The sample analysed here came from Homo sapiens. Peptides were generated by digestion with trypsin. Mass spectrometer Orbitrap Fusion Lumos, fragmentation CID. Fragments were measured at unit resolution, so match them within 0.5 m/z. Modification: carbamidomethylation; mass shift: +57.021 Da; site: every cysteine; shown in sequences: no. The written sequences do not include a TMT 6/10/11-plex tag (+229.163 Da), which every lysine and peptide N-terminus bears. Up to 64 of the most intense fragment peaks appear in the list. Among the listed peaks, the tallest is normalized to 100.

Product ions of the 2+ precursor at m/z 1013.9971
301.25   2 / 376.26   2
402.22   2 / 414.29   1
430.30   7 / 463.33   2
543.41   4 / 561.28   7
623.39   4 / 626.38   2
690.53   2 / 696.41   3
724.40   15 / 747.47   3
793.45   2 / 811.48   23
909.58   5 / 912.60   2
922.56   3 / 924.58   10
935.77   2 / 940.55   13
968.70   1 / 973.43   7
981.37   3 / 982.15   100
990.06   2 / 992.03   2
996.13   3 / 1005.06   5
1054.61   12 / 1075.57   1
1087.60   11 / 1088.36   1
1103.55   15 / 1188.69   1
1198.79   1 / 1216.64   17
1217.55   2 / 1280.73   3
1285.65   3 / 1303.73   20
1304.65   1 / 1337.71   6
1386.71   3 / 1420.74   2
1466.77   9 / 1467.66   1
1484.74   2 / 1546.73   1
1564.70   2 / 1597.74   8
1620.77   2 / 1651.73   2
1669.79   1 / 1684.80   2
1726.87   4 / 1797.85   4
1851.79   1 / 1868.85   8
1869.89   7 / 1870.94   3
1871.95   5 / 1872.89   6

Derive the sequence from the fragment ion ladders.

With a charge of 2+, the precursor at m/z 1013.9971 amounts to 2025.980 Da as a neutral molecule.

Take water plus a proton (19.018) as the start and read the y series from the C-terminus:
y2 463.33: +444.31 = a gap consistent with K(+229.16) + S
y3 623.39: +160.06 = C(+57.02)
y(n) 924.58: +301.19 = a gap consistent with D + W
y(n) 1087.60: +163.02 = Y
y(n) 1303.73: +216.13 = a gap consistent with D + T, or E + S
y(n) 1466.77: +163.04 = Y
y(n) 1597.74: +130.97 = M
y(n) 1726.87: +129.13 = E
How far from the last y ion to MH+? 300.12 = A with the terminal +229.16

The b ions, taken from the N-terminus, build up from a proton (1.007):
b1 301.25: +300.24 = A with the terminal +229.16
b2 430.30: +129.05 = E
b3 561.28: +130.98 = M
b(n) 940.55: +379.27 = a gap, not read here
b(n) 1103.55: +163.00 = Y
b(n) 1564.70: +461.15 = a gap, not read here
b(n) 1651.73: +87.03 = S
From the last b ion up to MH+ less water: 357.25 = K(+229.16)

Result: AEMY<216.13>Y<301.19>CSK, incomplete where a mass is shown.

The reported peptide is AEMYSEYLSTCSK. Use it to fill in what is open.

SE accounts for the 216.13 gap (calc. 216.075).
LST accounts for the 301.19 gap (calc. 301.164).
The whole peptide comes to 2025.979 Da, against 2025.980 measured.

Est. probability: 99%
Identified fragments:
| m/z | ion |
|---|---|
| 301.25 | b1 |
| 430.30 | b2 |
| 463.33 | y2 |
| 543.41 | b3-H2O |
| 561.28 | b3 |
| 623.39 | y3 |
| 696.41 | a4 |
| 724.40 | y4 or b4 |
| 811.48 | y5 or b5 |
| 922.56 | b6-H2O |
| 924.58 | y6 |
| 940.55 | b6 |
| 1005.06 | precursor-H2O++ |
| 1087.60 | y7 |
| 1103.55 | b7 |
| 1216.64 | y8 or b8 |
| 1303.73 | y9 |
| 1304.65 | y9 M+1 |
| 1386.71 | b10-H2O |
| 1466.77 | y10 |
| 1467.66 | y10 M+1 |
| 1546.73 | b11-H2O |
| 1564.70 | b11 |
| 1597.74 | y11 |
| 1651.73 | b12 |
| 1726.87 | y12 |